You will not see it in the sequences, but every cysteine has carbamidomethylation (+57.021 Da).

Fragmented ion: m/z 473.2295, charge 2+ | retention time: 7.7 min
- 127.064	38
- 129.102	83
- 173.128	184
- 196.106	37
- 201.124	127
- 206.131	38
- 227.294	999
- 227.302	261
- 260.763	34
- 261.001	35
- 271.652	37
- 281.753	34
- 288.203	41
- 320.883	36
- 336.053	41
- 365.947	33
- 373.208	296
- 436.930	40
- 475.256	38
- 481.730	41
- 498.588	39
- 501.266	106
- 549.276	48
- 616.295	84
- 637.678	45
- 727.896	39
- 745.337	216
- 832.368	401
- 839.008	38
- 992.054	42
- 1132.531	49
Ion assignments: y(1)-H2O = 129.102, a(2) = 173.128, b(2) = 201.124, y(3) = 373.208, y(5) = 501.266, y(6) = 616.295, y(7) = 745.337, y(8) = 832.368
Matches:
#1 LSEN(+0.98)GAPEK, probability 99%
Precursor error: -0.7 ppm
Explained intensity: 42%
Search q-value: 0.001
Protein: Hyaluronan and proteoglycan link protein 3 (HAPLN3, Q96S86)
Residues: 91-99
Neutral mass: 944.444 Da

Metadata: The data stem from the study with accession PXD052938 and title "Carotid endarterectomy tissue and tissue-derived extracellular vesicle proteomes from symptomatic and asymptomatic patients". Sample: Homo sapiens. enzyme=trypsin. Which instrument and fragmentation? Orbitrap Exploris 480 and HCD.